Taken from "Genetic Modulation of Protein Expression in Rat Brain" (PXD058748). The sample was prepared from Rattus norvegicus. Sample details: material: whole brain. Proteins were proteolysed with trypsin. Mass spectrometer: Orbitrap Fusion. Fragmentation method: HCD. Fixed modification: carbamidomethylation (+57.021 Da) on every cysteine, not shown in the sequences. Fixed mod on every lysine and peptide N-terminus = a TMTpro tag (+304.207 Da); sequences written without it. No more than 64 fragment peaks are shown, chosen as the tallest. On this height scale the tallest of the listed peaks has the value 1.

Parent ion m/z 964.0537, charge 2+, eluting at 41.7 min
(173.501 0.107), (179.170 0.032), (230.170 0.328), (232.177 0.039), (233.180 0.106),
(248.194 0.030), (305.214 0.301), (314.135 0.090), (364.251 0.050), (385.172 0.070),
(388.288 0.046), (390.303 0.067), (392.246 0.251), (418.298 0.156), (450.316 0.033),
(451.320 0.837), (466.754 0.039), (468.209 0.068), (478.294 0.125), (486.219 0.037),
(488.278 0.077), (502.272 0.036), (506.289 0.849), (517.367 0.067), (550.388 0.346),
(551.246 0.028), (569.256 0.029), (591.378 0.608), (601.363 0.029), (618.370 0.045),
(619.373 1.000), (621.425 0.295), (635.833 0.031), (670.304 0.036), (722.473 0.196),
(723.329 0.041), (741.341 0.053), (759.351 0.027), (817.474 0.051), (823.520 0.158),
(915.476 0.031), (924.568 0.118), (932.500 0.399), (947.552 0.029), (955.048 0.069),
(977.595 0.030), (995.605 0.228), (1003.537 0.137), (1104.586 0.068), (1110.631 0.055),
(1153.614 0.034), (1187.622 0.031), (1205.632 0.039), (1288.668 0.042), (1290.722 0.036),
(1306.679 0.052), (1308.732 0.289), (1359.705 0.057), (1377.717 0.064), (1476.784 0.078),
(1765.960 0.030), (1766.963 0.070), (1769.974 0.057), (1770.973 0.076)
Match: SNLPTDATTTAVK (0.99)
Elemental formula: C71[13C]14H145N17[15N]4O28
Calculated mass: 1926.0919 Da
Cleavages seen: 11 of 12
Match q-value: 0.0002
Observed mass: 1926.093 Da
Assignments:
ion	m/z
y1	451.320
y2	550.388
y3	621.425
y4	722.473
y5	823.520
y6	924.568
y7	995.605
y8	1110.631
y10	1308.732
b1	392.246
b2	506.289
b3	619.373
b5	817.474
b6	932.500
b7	1003.537
b8	1104.586
b9	1205.632
b10	1306.679
b11	1377.717
b12	1476.784
y7-H2O	977.595
y10-H2O	1290.722
b2-H2O	488.278
b3-H2O	601.363
b6-NH3	915.476
b9-H2O	1187.622
b10-H2O	1288.668
b11-H2O	1359.705
a1	364.251
a2	478.294
a3	591.378
prec-H2O++	955.048
PTD internal	314.135
PTDA internal	385.172
PTDAT internal	486.219
tag ion	305.214